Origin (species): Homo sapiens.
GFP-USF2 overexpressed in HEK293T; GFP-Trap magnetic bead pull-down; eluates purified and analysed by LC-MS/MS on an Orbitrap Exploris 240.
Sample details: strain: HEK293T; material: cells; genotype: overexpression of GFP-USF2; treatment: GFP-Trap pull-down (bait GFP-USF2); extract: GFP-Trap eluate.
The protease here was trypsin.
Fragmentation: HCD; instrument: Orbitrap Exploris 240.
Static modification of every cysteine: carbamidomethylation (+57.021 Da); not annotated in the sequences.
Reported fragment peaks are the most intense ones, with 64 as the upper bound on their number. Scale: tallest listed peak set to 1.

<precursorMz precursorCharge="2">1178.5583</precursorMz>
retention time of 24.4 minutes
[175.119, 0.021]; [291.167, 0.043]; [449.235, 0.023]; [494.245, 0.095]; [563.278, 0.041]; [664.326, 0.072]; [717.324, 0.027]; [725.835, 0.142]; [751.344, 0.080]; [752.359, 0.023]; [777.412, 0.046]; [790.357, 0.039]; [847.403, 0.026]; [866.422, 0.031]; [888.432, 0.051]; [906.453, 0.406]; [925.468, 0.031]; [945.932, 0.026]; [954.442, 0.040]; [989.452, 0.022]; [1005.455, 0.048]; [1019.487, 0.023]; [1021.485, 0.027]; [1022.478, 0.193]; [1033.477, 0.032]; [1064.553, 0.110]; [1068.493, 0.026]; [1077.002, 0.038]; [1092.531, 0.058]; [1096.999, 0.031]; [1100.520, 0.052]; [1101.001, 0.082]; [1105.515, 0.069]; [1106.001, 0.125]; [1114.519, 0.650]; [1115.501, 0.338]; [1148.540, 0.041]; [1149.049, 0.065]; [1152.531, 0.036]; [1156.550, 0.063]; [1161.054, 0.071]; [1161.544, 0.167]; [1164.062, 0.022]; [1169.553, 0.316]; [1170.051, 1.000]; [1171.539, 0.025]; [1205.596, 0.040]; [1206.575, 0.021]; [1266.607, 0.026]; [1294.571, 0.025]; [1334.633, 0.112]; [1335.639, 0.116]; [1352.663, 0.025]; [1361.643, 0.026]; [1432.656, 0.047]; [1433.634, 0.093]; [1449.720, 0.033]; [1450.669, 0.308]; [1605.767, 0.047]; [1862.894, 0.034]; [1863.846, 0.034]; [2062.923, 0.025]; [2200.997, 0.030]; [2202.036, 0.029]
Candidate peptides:
1. RHAEQERDELADEITNSASGK 99%
Modifications: none; Molecular formula: C94H154N32O39; Theoretical neutral mass: 2355.1051 Da; Precursor error: -1.3 ppm; Intensity explained: 64%; Cleavages seen: 16 of 20; Species: Homo sapiens; Observed mass: 2355.102 Da
Fragment annotation: y3 291.167, y5 449.235, y6 563.278, y7 664.326, y8 777.412, y9 906.453, y10 1021.485, y11 1092.531, y12 1205.596, y13 1334.633, y15 1605.767, y17 1862.894, y19 2062.923, y20^2 1100.520, b4 494.245, b6 751.344, b8 1022.478, b11 1335.639, b12 1450.669, b12^2 725.835, b13^2 790.357, b16^2 954.442, b18^2 1033.477, b19^2 1077.002, b20^2 1105.515, y9-H2O 888.432, b8-NH3 1005.455, b12-H2O 1432.656, b12-NH3 1433.634, b12-NH3^2 717.324, b16-NH3^2 945.932, b17-NH3^2 989.452, b19-NH3^2 1068.493, b20-NH3^2 1096.999, precursor-H2O^2 1169.553, precursor-NH3^2 1170.051